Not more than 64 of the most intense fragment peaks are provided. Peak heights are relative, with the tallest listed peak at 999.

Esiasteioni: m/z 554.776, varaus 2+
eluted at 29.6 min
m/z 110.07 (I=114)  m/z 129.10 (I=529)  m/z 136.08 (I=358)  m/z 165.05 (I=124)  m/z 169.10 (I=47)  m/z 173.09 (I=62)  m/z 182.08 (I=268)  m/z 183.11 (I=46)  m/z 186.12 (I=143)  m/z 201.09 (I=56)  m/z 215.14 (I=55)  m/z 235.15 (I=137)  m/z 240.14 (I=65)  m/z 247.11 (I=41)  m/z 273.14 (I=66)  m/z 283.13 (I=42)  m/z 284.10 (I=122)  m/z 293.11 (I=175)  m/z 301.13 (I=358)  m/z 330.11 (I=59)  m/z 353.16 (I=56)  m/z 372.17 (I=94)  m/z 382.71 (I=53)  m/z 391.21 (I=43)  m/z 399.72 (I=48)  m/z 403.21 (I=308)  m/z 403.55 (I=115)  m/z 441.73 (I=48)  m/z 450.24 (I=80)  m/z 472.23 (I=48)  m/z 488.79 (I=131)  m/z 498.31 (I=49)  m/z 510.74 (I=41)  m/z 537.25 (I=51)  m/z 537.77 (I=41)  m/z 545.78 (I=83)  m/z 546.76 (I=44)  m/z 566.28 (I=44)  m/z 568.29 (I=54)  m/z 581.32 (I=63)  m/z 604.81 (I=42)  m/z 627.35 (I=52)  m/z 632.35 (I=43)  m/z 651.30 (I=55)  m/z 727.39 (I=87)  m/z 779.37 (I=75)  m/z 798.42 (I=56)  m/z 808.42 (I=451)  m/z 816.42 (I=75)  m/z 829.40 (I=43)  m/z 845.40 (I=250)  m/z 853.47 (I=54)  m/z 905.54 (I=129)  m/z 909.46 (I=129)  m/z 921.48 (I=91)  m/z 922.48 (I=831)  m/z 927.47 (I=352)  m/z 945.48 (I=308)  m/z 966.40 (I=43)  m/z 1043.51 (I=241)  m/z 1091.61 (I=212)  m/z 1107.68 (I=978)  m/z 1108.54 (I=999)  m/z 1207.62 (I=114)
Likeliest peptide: YHAKVQAEY
ID confidence: 99%
Mods: none
Backbone bonds with an ion: 6 of 8
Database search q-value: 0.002
From protein: Fibronectin type-III domain-containing protein 3A (FNDC3A, Q9Y2H6)
Organism: Homo sapiens
Residues whose order the peaks leave open: K4-Q6
Explained peaks:
ion	m/z
y1	182.08
y7	808.42
y8	945.48
b2	301.13
b3	372.17
b6	727.39
b7	798.42
b7 2+	399.72
b8	927.47
y2-H2O	293.11
b5-H2O	581.32
b7-NH3 2+	391.21
b8-H2O	909.46
a2	273.14
p	1108.54
immonium H	110.07
immonium Y	136.08

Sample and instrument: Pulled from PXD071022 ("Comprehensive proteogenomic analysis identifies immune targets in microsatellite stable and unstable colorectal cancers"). Taxonomy: Homo sapiens. Sample details: material: primary tumor tissue (colon); clinical group: colorectal adenocarcinoma; extract: HLA class I peptides (W6/32 immunoprecipitation). No protease was added before measurement. The instrument in this experiment was Orbitrap Ascend.